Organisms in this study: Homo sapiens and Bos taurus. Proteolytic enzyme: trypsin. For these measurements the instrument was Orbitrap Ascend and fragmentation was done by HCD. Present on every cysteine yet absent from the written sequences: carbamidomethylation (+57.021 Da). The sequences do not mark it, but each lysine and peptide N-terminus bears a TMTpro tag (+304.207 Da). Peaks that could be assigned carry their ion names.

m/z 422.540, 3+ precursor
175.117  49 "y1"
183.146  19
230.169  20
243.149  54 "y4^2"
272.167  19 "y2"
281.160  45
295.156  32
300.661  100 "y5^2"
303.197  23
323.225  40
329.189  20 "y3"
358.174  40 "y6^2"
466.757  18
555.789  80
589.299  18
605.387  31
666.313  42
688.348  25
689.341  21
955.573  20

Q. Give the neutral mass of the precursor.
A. 1264.598 Da; that is (m/z − 1.00728) times 3.

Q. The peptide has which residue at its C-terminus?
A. R, arginine.

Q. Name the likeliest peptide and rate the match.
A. MDDDRGPR
Match confidence: confident